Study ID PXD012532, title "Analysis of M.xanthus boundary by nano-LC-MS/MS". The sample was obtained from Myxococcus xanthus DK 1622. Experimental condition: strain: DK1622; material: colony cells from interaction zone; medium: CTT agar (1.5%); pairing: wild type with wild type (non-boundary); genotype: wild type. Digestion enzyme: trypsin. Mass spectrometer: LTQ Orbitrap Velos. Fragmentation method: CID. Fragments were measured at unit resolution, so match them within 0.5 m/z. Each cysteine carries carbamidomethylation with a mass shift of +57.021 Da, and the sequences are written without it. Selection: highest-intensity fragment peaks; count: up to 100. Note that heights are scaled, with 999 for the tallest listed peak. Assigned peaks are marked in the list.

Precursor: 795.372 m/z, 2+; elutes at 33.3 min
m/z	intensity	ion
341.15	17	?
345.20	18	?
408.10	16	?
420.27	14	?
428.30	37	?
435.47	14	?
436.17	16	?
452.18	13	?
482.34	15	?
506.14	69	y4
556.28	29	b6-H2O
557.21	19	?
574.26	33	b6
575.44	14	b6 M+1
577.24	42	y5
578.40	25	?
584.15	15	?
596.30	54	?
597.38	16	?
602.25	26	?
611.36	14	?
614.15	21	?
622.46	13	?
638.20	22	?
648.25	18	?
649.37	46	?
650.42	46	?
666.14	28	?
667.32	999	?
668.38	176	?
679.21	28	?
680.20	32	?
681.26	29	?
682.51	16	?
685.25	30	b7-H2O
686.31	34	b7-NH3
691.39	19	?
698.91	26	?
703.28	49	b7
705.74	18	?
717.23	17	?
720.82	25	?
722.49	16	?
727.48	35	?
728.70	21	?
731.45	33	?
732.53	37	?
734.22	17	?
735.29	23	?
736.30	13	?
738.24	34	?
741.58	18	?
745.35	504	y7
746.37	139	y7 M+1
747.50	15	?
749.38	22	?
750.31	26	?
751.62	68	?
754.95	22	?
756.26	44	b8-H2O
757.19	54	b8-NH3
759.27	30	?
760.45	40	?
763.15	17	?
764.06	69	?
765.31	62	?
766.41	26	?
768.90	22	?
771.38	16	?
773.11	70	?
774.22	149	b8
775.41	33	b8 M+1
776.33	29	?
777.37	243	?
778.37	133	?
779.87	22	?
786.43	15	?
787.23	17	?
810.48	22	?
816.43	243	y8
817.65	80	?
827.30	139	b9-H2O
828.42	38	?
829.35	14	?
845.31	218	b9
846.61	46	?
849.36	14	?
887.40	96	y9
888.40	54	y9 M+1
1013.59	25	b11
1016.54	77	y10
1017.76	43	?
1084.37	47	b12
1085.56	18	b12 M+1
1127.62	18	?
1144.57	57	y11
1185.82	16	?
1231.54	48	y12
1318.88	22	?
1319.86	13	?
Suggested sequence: GATESQEAAPAATEEK, probability 99%
Explained intensity: 39%; Bonds covered: 8 of 15; Protein: Lipoprotein (MXAN_4956, Q1D2L1); Protein positions: 63-78; Species: Myxococcus xanthus; Specificity: one end was not made by the enzyme; Order not shown by the fragments: G1-E4, P10-A11, T13-K16